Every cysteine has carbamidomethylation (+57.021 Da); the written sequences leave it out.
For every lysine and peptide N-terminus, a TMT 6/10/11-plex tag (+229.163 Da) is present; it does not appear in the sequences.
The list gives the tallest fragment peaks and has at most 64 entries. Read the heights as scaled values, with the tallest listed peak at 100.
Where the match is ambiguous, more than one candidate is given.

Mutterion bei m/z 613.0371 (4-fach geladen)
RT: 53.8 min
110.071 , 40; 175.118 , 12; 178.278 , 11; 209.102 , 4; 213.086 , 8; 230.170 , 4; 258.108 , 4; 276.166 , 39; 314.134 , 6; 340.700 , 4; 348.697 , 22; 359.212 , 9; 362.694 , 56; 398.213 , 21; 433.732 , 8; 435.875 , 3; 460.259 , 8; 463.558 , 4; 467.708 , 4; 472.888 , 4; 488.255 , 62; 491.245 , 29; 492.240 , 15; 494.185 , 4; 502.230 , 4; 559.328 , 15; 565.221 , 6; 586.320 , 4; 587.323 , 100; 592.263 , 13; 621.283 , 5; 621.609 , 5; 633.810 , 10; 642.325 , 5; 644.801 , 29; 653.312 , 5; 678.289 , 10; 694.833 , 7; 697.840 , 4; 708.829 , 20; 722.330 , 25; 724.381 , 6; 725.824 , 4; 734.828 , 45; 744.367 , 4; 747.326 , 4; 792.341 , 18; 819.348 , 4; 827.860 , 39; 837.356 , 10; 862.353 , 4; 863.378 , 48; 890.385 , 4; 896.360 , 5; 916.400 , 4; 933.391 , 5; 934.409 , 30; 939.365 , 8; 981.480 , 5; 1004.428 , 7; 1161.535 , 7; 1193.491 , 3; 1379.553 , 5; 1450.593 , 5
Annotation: y1 = 175.118; y2 = 276.166; y4 = 492.240; y5 = 621.283; y6 = 722.330; y7 = 837.356; y8 = 934.409; y8(2+) = 467.708; y10 = 1161.535; y12(2+) = 678.289; y13(2+) = 734.828; y14(2+) = 792.341; y15(2+) = 827.860; y16(2+) = 863.378; y17(3+) = 621.609; b1 = 359.212; b2 = 488.255; b3 = 587.323; b4 = 724.381; b4(2+) = 362.694; b5(2+) = 398.213; b6(2+) = 433.732; b7 = 981.480; b7(2+) = 491.245; b10(2+) = 644.801; b11(2+) = 708.829; y7-H2O = 819.348; y8-H2O = 916.400; y13-H2O(2+) = 725.824; a2 = 460.259; a3 = 559.328; internal-HA = 209.102; internal-PD = 213.086; internal-AAD = 258.108; internal-PDT = 314.134; H immonium = 110.071; cleaved tag = 230.170
Candidate: EEVHAADLGDQVPDTESETR and a sodium ion in place of a proton (+21.982 Da), position not fixed by the fragments (confidence 90%)

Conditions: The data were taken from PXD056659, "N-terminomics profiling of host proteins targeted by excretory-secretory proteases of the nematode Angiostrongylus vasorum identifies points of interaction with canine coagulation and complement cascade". The study's record names Canis lupus familiaris and Angiostrongylus vasorum. Recorded for this sample: material: serum; health: healthy; tmt channels: Angiostrongylus vasorum ESP-treated and PBS control, 5 dogs each; extract: post-polymer N-terminal peptides (TAILS). Proteolysis: trypsin. The measurements used Orbitrap Fusion Lumos as the mass spectrometer and HCD for fragmentation.